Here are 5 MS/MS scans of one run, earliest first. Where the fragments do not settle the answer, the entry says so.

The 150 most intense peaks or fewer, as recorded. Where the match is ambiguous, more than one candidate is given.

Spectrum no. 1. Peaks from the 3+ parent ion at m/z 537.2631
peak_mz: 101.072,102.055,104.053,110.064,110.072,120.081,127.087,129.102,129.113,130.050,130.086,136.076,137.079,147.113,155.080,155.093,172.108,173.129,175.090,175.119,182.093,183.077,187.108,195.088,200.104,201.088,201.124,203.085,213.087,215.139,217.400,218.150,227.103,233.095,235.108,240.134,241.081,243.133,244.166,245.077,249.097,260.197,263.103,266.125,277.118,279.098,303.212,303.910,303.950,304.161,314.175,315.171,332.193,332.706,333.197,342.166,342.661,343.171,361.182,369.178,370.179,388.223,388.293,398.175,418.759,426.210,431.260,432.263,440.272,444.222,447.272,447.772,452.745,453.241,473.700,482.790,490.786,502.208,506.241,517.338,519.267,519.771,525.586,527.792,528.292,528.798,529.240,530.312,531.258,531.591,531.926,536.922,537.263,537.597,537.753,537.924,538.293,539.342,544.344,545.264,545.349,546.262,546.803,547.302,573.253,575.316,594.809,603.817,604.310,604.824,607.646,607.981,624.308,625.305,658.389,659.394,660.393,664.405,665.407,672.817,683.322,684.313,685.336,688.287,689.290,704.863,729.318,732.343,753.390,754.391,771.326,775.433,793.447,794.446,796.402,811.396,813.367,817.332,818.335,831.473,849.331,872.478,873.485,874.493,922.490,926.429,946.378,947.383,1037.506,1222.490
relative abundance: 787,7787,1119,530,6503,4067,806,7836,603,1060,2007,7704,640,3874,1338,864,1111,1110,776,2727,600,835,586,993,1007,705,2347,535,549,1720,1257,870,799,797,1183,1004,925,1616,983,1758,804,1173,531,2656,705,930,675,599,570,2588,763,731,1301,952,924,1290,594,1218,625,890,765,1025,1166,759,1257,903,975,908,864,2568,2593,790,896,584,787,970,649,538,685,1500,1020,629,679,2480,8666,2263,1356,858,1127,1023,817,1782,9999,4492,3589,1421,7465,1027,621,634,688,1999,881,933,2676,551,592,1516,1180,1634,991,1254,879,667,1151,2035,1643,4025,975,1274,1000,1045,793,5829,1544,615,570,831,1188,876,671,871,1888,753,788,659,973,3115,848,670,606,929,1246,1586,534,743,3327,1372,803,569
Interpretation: RGETEN(+0.98)EEFEKLK, probability 99%
Elemental formula: C68H108N18O27
Error: +2.7 ppm
Cleavages seen: 9 of 12
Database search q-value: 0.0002
Peak annotations: 147.11 = y1 | 260.20 = y2 | 388.29 = y3 | 517.34 = y4 | 664.41 = y5 | 332.71 = y5^2 | 793.45 = y6 | 922.49 = y7 | 1037.51 = y8 | 519.27 = y8^2 | 444.22 = b4 | 573.25 = b5 | 688.29 = b6 | 817.33 = b7 | 946.38 = b8 | 473.70 = b8^2 | 1222.49 = b10 | 732.34 = b12^2 | 129.10 = y1-H2O | 130.09 = y1-NH3 | 775.43 = y6-H2O | 388.22 = y6-H2O^2 | 452.75 = y7-H2O^2 | 453.24 = y7-NH3^2 | 426.21 = b4-H2O | 129.11 = a1 | 531.26 = p-H2O^3 | 537.26 = p^3 | 102.06 = imm E | 120.08 = imm F | 519.77 = y8^2 isotope | 531.59 = p-H2O^3 isotope | 531.93 = p-H2O^3 2nd isotope | 537.60 = p^3 isotope | 665.41 = y5 isotope | 689.29 = b6 isotope | 794.45 = y6 isotope | 818.34 = b7 isotope | 947.38 = b8 isotope

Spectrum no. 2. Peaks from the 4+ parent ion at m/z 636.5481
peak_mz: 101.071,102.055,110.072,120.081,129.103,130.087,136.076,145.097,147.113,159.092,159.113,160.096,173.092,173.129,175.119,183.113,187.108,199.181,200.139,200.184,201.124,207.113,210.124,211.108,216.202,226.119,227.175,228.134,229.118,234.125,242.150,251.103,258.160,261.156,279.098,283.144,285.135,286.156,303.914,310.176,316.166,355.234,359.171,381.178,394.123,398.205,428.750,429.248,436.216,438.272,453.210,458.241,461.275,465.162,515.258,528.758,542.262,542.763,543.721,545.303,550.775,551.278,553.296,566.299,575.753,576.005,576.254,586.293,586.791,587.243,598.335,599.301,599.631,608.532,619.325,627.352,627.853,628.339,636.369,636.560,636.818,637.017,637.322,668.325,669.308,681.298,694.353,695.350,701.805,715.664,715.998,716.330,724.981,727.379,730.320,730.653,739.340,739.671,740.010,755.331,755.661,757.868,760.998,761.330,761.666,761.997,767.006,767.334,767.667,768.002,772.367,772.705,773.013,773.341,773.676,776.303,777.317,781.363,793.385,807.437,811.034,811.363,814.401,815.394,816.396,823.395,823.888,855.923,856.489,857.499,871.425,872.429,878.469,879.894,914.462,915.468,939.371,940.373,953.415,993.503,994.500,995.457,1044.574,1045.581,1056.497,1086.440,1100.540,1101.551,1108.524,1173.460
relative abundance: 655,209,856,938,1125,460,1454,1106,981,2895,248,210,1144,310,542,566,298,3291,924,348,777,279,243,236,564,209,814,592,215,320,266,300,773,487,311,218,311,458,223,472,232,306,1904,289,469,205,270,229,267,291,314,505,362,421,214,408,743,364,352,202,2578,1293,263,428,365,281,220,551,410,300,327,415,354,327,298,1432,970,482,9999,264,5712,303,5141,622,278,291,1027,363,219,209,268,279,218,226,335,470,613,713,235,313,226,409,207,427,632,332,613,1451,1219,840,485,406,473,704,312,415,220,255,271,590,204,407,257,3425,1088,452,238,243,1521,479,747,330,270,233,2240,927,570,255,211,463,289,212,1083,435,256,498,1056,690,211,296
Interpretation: LIQFHFHW(+31.99)GSSDGQGSEHTVNK, probability 65%
Peak annotations: 147.11 = y1 | 261.16 = y2 | 461.28 = y4 | 598.34 = y5 | 727.38 = y6 | 814.40 = y7 | 871.43 = y8 | 436.22 = y8^2 | 1056.50 = y10 | 528.76 = y10^2 | 701.81 = y14^2 | 681.30 = y18^3 | 730.32 = y19^3 | 773.01 = y20^3 | 227.18 = b2 | 355.23 = b3 | 129.10 = y1-H2O | 130.09 = y1-NH3 | 199.18 = a2 | 101.07 = imm Q | 102.06 = imm E | 110.07 = imm H | 120.08 = imm F | 159.09 = imm W | 160.10 = imm W isotope | 200.18 = a2 isotope | 730.65 = y19^3 isotope | 773.34 = y20^3 isotope | 773.68 = y20^3 2nd isotope | 872.43 = y8 isotope

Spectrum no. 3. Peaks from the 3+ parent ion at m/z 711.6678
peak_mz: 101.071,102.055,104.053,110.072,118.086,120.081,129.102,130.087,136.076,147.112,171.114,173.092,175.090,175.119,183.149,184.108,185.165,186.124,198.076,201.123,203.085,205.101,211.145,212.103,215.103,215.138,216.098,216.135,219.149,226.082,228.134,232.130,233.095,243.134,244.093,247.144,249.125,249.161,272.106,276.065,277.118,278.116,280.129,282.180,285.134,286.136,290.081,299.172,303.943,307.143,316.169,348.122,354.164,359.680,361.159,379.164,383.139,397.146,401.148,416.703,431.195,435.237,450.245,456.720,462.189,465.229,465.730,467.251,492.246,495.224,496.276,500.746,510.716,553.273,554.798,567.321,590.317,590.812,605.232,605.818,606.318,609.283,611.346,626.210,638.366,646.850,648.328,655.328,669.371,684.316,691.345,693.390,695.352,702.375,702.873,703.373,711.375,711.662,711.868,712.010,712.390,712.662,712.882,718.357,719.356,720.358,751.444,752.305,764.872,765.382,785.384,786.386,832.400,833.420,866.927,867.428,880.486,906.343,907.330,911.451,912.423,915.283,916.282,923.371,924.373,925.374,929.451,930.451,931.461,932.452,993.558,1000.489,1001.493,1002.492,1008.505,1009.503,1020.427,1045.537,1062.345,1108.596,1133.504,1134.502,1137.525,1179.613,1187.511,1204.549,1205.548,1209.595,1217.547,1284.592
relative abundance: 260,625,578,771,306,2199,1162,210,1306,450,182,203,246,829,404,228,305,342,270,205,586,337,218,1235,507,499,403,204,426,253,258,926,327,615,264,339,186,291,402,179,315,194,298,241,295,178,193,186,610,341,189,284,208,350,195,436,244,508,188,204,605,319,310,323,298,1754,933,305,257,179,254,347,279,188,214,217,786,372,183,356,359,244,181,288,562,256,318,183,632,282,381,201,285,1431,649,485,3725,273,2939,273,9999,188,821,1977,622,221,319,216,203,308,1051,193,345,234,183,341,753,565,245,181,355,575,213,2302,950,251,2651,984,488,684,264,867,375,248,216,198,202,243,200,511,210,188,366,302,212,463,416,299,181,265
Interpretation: C(+39.99)KEGFFGNPLAPNPADKC(+57.02)K, probability 75%
Peak annotations: 147.11 = y1 | 307.14 = y2 | 435.24 = y3 | 718.36 = y6 | 359.68 = y6^2 | 832.40 = y7 | 416.70 = y7^2 | 929.45 = y8 | 465.23 = y8^2 | 1000.49 = y9 | 500.75 = y9^2 | 605.82 = y11^2 | 691.35 = y13^2 | 866.93 = y16^2 | 272.11 = b2 | 401.15 = b3 | 605.23 = b5 | 752.31 = b6 | 923.37 = b8 | 462.19 = b8^2 | 1020.43 = b9 | 510.72 = b9^2 | 1133.50 = b10 | 1204.55 = b11 | 129.10 = y1-H2O | 130.09 = y1-NH3 | 911.45 = y8-H2O | 912.42 = y8-NH3 | 456.72 = y8-NH3^2 | 383.14 = b3-H2O | 906.34 = b8-NH3 | 1187.51 = b11-NH3 | 711.66 = p^3 | 282.18 = internal-PLA | 102.06 = imm E | 120.08 = imm F | 465.73 = y8^2 isotope | 606.32 = y11^2 isotope | 719.36 = y6 isotope | 720.36 = y6 2nd isotope | 867.43 = y16^2 isotope | 924.37 = b8 isotope | 925.37 = b8 2nd isotope | 930.45 = y8 isotope | 931.46 = y8 2nd isotope | 1001.49 = y9 isotope | 1002.49 = y9 2nd isotope | 1134.50 = b10 isotope | 1205.55 = b11 isotope

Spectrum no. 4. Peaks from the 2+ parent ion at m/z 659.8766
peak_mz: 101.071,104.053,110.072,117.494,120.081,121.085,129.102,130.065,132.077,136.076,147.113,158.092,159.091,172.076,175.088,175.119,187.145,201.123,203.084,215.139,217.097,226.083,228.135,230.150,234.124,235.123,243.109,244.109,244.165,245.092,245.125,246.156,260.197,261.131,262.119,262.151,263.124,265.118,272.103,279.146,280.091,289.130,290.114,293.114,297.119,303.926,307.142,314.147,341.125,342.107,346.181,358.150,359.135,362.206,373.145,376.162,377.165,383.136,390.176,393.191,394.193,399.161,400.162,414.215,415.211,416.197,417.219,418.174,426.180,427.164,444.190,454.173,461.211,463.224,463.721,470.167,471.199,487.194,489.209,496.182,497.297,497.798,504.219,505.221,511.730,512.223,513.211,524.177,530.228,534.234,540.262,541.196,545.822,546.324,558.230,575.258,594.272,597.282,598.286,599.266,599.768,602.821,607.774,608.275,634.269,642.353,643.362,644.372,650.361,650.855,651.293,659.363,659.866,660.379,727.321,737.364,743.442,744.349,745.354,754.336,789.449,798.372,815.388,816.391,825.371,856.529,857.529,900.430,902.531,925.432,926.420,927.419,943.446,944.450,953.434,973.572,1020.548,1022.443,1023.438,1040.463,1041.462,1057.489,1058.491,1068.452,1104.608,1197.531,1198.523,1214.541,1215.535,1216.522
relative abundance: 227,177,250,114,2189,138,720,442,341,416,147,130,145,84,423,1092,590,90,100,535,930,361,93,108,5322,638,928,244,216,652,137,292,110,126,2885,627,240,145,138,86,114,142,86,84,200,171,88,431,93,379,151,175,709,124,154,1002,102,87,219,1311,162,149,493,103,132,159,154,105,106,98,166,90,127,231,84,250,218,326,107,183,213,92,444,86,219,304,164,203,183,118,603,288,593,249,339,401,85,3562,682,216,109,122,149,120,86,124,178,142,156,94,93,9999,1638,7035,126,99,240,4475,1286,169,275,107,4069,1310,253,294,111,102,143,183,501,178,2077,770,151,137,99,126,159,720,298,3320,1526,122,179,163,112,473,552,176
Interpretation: LDPHLVLDQLR, probability 25%; alternatively TLMALGSLAVTKN, probability 5%
Peak annotations under the best match: 175.12 = y1 | 743.44 = y6 | 856.53 = y7 | 497.30 = y8^2 | 545.82 = y9^2 | 158.09 = y1-NH3 | 201.12 = a2 | 101.07 = imm Q | 110.07 = imm H | 497.80 = y8^2 isotope | 546.32 = y9^2 isotope | 857.53 = y7 isotope

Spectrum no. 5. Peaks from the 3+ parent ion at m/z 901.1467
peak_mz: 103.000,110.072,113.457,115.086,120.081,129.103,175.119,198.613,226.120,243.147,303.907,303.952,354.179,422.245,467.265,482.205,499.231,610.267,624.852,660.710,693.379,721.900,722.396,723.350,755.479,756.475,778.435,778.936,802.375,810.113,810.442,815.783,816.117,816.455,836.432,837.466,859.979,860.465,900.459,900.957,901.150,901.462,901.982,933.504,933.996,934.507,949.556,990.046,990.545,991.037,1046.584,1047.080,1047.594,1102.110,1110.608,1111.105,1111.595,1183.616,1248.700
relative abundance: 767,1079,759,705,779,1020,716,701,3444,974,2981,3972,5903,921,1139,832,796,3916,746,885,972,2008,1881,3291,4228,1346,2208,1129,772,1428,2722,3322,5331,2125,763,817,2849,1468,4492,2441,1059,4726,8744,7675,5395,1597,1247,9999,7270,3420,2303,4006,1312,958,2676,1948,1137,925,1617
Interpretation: C(+57.02)LPQQ(-17.03)IIFYIGHGELGHPAILVSR, probability 45%; alternatively C(+57.02)LPQ(-17.03)QIIFYIGHGELGHPAILVSR, probability 30%
Peak annotations under the best match: 175.12 = y1 | 755.48 = y7 | 949.56 = y9 | 1248.70 = y12 | 624.85 = y12^2 | 693.38 = y13^2 | 721.90 = y14^2 | 778.44 = y15^2 | 859.98 = y16^2 | 933.50 = y17^2 | 990.05 = y18^2 | 1046.58 = y19^2 | 1102.11 = y20^2 | 810.11 = y22^3 | 499.23 = b4 | 610.27 = b5 | 723.35 = b6 | 836.43 = b7 | 482.21 = b4-NH3 | 901.15 = p^3 | 226.12 = internal-PQ | 110.07 = imm H | 120.08 = imm F | 722.40 = y14^2 isotope | 778.94 = y15^2 isotope | 810.44 = y22^3 isotope | 990.55 = y18^2 isotope | 1047.08 = y19^2 isotope

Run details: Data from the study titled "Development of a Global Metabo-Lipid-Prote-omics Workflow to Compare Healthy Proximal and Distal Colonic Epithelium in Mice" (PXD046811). This sample is of Mus musculus origin. Sample details: genotype: wild type; health: healthy. The digesting enzyme was trypsin. Fragment spectra were generated by HCD and measured on Q Exactive HF-X.